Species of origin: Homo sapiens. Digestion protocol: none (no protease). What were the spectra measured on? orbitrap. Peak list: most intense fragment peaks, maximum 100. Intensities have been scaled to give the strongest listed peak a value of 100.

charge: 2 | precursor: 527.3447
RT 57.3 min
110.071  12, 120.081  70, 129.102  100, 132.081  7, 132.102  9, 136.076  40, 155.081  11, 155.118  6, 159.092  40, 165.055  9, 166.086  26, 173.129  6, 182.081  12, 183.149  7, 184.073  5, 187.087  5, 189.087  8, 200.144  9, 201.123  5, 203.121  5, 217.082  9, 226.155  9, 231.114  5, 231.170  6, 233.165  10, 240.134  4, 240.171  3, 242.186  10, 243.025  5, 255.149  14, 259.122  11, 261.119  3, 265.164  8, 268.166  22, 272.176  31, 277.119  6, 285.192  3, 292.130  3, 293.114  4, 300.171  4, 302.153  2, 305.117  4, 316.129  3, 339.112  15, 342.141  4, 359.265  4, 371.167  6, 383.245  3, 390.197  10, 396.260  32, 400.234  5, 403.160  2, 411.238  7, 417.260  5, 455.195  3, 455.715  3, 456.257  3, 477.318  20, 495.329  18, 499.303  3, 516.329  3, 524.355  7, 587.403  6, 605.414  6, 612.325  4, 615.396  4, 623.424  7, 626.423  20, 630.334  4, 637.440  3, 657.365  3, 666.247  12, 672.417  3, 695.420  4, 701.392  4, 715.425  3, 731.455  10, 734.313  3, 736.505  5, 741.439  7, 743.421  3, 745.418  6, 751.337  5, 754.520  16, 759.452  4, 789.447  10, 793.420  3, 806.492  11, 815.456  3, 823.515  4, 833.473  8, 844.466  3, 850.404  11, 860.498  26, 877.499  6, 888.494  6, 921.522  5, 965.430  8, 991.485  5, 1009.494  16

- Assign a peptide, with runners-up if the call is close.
  WLKPGLKVL
Estimated probability: 0.98
Also possible: none close

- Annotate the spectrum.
  132.10 -> y1, 231.17 -> y2, 359.27 -> y3, 626.42 -> y6, 754.52 -> y7, 300.17 -> b2, 695.42 -> b6, 823.52 -> b7, 411.24 -> b3-17, 806.49 -> b7-17, 272.18 -> a2, 159.09 -> W immonium
Another precursor seems to contribute: FIRVVGSEF (2+), giving 166.09 -> y1, 417.26 -> b3, 516.33 -> b4, 615.40 -> b5, 672.42 -> b6, 759.45 -> b7, 793.42 -> y7, 888.49 -> b8